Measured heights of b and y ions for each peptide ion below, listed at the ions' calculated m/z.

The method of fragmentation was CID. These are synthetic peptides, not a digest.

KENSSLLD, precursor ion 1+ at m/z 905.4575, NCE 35
```
258.145 -- 1 b2;
372.188 -- 3 b3;
459.220 -- 5 b4;
546.252 -- 6 b5;
648.320 -- 2 y6;
659.336 -- 41 b6;
772.420 -- 100 b7;
777.362 -- 3 y7
```

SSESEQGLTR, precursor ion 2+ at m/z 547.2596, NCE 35
```
175.119 -- 15 y1;
276.167 -- 57 y2;
287.669 -- 3 y5^2;
304.114 -- 34 b3;
352.190 -- 3 y6^2;
389.251 -- 15 y3;
391.146 -- 11 b4;
395.706 -- 3 y7^2;
446.272 -- 88 y4;
503.744 -- 26 y9^2;
520.189 -- 36 b5;
574.331 -- 70 y5;
648.247 -- 27 b6;
703.373 -- 28 y6;
705.269 -- 8 b7;
790.405 -- 100 y7;
818.353 -- 36 b8;
919.400 -- 34 b9
```

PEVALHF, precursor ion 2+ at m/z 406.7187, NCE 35
```
166.086 -- 11 y1;
227.103 -- 52 b2;
303.145 -- 18 y2;
324.179 -- 100 b6^2;
326.171 -- 16 b3;
358.192 -- 2 y6^2;
397.208 -- 40 b4;
416.229 -- 4 y3;
487.266 -- 23 y4;
510.292 -- 25 b5;
586.335 -- 89 y5;
647.351 -- 15 b6;
715.377 -- 23 y6
```

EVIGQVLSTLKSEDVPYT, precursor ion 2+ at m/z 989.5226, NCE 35
```
380.182 -- 36 y3;
479.250 -- 2 y4;
526.269 -- 4 y9^2;
527.282 -- 2 b5;
626.351 -- 2 b6;
628.366 -- 1 b12^2;
723.320 -- 1 y6;
739.435 -- 3 b7;
750.401 -- 2 b14^2;
790.414 -- 1 y14^2;
799.935 -- 3 b15^2;
810.352 -- 3 y7;
818.925 -- 2 y15^2;
826.467 -- 2 b8;
848.462 -- 3 b16^2;
875.467 -- 100 y16^2;
927.515 -- 3 b9;
929.993 -- 19 b17^2;
938.447 -- 10 y8;
1040.599 -- 4 b10;
1051.531 -- 3 y9;
1152.578 -- 3 y10;
1168.694 -- 2 b11;
1239.610 -- 6 y11;
1255.726 -- 1 b12;
1352.694 -- 4 y12;
1384.768 -- 3 b13;
1499.795 -- 3 b14;
1598.864 -- 71 b15
```

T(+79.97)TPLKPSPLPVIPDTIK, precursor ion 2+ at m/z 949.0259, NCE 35
```
361.245 -- 9 y3;
441.768 -- 3 y8^2;
476.271 -- 3 y4;
498.310 -- 1 y9^2;
546.837 -- 1 y10^2;
556.791 -- 6 b10^2;
573.324 -- 32 y5;
590.353 -- 1 y11^2;
606.325 -- 1 b11^2;
638.879 -- 1 y12^2;
662.867 -- 2 b12^2;
686.408 -- 8 y6;
702.927 -- 21 y13^2;
718.354 -- 1 b6;
759.469 -- 2 y14^2;
785.477 -- 3 y7;
805.386 -- 6 b7;
807.995 -- 76 y15^2;
858.519 -- 28 y16^2;
875.973 -- 3 b16^2;
882.529 -- 69 y8;
902.438 -- 22 b8;
995.614 -- 2 y9;
1015.522 -- 2 b9;
1092.666 -- 7 y10;
1179.698 -- 2 y11;
1211.644 -- 3 b11;
1276.751 -- 100 y12;
1324.728 -- 12 b12;
1404.846 -- 5 y13;
1517.930 -- 5 y14;
1536.807 -- 4 b14
```

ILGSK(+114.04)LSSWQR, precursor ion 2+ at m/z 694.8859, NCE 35
```
227.175 -- 5 b2;
284.197 -- 3 b3;
303.178 -- 12 y2;
371.229 -- 2 b4;
388.706 -- 2 y6^2;
450.761 -- 1 b8^2;
489.257 -- 21 y3;
509.775 -- 18 y7^2;
553.291 -- 17 y8^2;
576.289 -- 39 y4;
581.802 -- 99 y9^2;
607.830 -- 2 b10^2;
613.367 -- 23 b5;
638.344 -- 56 y10^2;
663.321 -- 100 y5;
726.451 -- 31 b6;
776.405 -- 59 y6;
813.483 -- 18 b7;
900.515 -- 10 b8;
1018.543 -- 13 y7;
1086.594 -- 10 b9;
1105.575 -- 5 y8;
1162.596 -- 35 y9;
1214.653 -- 10 b10
```